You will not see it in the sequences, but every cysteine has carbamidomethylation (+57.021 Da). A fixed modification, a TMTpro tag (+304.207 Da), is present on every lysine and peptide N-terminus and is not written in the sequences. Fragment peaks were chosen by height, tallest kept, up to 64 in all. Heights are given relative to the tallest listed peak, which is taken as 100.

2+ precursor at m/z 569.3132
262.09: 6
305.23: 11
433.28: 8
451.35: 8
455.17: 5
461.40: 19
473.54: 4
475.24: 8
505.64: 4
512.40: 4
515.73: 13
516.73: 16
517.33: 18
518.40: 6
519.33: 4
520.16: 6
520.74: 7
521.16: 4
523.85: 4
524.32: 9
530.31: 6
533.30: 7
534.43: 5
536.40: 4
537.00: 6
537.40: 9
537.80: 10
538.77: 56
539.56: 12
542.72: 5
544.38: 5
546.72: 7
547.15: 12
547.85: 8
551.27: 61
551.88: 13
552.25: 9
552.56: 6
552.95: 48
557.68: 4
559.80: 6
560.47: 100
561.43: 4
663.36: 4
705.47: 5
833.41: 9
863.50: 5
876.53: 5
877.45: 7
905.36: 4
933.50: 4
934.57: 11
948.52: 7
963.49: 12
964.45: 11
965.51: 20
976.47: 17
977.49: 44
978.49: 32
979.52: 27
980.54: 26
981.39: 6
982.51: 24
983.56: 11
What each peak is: 262.09 is y(2) +SR | 475.24 is y(4) +NV | 705.47 is y(6) +TE | 433.28 is b(1) +Q | 663.36 is b(3) +TE | 876.53 is b(5) +NV | 963.49 is b(6) +S | 517.33 is b(2)-17 | 560.47 is precursor-18^2 | 518.40 is b(2)-17+i
Top candidate: QTENVSR (90%)
Modifications: only the fixed ones
Chemical formula: C40[13C]7H81N13[15N]2O17
Calculated mass: 1136.6110 Da
Precursor mass error: +0.7 ppm
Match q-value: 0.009
Protein match: Microtubule-associated protein 1S (MAP1S, Q66K74)
Location: 855-861
Neutral mass: 1136.612 Da

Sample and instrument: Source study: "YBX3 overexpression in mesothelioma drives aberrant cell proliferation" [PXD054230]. This sample is of Homo sapiens origin. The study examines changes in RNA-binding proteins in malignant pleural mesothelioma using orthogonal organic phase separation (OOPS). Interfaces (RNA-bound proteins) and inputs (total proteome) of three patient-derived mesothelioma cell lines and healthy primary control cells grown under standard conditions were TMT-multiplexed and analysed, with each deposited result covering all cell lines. Conditions of this sample: material: cultured cells; extract: OOPS interface (RNA-bound proteins); mixed conditions: mesothelioma patient-derived cell lines 7T, 8T, 13T and healthy primary control cells. Cleaved with trypsin. Peptides were fragmented with CID and the spectra were recorded on Orbitrap Fusion Lumos. Fragment masses are of low resolution, good to about 0.5 m/z.